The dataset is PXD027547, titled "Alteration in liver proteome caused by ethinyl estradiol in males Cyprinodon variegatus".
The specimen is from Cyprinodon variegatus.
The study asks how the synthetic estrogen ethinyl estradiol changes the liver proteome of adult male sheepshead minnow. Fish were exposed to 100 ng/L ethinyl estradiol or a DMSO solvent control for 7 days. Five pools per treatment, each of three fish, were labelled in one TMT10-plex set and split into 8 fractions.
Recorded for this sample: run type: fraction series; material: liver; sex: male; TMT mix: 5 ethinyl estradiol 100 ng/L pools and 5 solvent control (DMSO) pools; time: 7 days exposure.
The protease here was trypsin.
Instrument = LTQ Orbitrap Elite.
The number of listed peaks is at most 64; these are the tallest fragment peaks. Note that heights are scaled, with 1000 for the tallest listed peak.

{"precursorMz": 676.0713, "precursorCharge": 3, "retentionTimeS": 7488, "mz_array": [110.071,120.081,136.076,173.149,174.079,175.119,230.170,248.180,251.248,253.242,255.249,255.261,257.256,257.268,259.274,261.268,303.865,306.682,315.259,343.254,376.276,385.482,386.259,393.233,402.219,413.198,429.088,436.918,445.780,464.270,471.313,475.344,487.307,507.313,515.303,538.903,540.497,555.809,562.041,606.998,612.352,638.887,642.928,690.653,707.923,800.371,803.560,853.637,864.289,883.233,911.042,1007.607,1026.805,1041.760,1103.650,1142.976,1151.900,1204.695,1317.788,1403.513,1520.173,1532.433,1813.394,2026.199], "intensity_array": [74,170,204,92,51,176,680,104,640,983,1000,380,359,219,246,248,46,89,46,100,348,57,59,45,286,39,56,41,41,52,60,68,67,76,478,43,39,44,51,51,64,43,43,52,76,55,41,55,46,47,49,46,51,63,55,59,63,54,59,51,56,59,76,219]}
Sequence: [TMT6plex]-GDLPPLTIETIK[TMT6plex]DR
How sure: 90%
Chemical formula: C85[13C]8H158N20[15N]2O27
Calculated mass: 2025.1876 Da
Precursor error: +2.2 ppm
Matched intensity: 21%
Source protein: Acyl carrier protein (A0A3Q2DJV8)
Organism: Cyprinodon variegatus
Observed mass: 2025.192 Da
Assignments: 230.170 cleaved tag | 515.303 b3 | 402.219 b2 | 175.119 y1 | 707.923 y10++ | 487.307 a3 | 612.352 b4 | 1317.788 y9 | 1103.650 y7 | 1204.695 y8